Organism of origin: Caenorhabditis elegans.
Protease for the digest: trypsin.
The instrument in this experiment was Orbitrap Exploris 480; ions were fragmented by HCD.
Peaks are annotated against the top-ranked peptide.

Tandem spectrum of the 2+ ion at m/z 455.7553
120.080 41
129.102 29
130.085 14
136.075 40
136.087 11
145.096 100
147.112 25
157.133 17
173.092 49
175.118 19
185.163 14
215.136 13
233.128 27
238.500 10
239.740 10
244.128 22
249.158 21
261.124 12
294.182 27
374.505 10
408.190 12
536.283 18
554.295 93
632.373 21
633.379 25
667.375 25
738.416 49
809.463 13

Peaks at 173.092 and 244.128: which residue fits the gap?
Gap of 71.036 observed, consistent with residue mass 71.037 for alanine (A).

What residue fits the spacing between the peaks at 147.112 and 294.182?
Measured gap 147.070 versus residue mass 147.068: a match to phenylalanine (F).

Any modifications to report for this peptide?
No, nothing to report.

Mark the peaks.
147.112 is y1 | 294.182 is y2 | 554.295 is y4 | 667.375 is y5 | 738.416 is y6 | 809.463 is y7 | 173.092 is b2 | 244.128 is b3 | 129.102 is y1-H2O | 130.085 is y1-NH3 | 536.283 is y4-H2O | 145.096 is a2 | 233.128 is internal PY-CO | 261.124 is internal PY | 408.190 is internal PYF | 120.080 is immonium F | 136.075 is immonium Y

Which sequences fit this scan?
TAALPYFK - 0.99

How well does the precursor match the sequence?
The deviation from the calculated m/z of 455.7553 is 0.0 ppm.

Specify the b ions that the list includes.
b2 and b3.

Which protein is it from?
CDC50 family protein chat-1 (chat-1, H2L0H3), residues 244 to 251.

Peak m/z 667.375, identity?
Peak m/z 667.375 -> y5: the last 5 residues (LPYFK), charge 1+.